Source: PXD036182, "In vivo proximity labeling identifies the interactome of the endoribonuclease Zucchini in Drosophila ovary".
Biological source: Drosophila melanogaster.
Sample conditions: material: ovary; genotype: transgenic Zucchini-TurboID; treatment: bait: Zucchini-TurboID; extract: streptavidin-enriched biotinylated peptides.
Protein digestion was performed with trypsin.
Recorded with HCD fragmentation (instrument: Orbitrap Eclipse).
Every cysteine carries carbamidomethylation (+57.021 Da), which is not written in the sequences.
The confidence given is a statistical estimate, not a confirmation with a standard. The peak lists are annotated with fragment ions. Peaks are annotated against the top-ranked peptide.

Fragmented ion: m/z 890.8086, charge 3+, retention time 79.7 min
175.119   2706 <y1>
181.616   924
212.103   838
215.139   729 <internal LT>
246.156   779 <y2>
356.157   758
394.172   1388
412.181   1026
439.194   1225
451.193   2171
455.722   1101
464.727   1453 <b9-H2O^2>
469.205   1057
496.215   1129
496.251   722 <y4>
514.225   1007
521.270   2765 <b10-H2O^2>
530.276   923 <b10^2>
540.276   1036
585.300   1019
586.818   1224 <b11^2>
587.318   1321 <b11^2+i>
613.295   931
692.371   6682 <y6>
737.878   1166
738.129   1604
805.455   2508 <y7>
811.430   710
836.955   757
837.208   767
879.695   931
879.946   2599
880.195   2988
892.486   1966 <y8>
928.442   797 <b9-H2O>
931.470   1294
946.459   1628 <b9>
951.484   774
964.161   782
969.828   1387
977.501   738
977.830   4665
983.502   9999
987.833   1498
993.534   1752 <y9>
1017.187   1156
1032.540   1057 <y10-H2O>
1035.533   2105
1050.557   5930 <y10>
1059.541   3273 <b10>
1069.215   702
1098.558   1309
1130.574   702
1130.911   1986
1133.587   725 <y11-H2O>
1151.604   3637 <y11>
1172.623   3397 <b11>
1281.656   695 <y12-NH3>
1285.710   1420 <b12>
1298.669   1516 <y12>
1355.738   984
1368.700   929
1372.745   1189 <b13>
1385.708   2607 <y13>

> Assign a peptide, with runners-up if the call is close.
DQRSGSLTTLLLSFTGTSLPVSYAR
Assignment confidence: 99%

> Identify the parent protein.
Protein purity of essence (poe, Q9VLT5), residues 1452 to 1476.

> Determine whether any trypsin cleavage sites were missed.
1: after R3.

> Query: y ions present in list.
y1, y2, y4, y6, y7, y8, y9, y10, y11, y12 and y13.